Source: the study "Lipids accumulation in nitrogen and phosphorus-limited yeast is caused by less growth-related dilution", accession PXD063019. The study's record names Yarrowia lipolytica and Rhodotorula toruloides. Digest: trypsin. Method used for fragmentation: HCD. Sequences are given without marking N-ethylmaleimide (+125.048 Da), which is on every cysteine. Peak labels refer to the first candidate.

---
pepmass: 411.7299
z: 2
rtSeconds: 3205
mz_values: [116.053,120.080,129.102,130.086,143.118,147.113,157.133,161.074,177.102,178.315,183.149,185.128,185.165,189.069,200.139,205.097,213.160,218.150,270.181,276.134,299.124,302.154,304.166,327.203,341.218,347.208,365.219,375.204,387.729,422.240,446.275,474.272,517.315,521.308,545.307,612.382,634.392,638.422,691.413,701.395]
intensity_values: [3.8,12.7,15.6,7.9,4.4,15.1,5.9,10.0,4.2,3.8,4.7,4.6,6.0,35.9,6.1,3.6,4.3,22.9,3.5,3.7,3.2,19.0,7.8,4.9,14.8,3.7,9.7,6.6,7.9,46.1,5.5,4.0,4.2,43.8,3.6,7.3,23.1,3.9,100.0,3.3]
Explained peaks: [(147.113, "y1+"), (218.150, "y2+"), (365.219, "y3+"), (422.240, "y4+"), (521.308, "y5+"), (634.392, "y6+"), (691.413, "y7+"), (189.069, "b2+"), (302.154, "b3+"), (129.102, "y1-H2O+"), (130.086, "y1-NH3+"), (200.139, "y2-H2O+"), (347.208, "y3-H2O+"), (161.074, "a2+"), (177.102, "int(GF-CO)"), (185.165, "int(LV-CO)"), (205.097, "int(GF)"), (213.160, "int(LV)"), (270.181, "int(GLV)"), (276.134, "int(GFA)"), (304.166, "int(VGF)"), (327.203, "int(GLVG)"), (375.204, "int(VGFA)"), (120.080, "Imm-F")]
ID: MGLVGFAK, 99%
PTMs: none | Neutral mass: 821.445 Da | Residues whose order the peaks leave open: none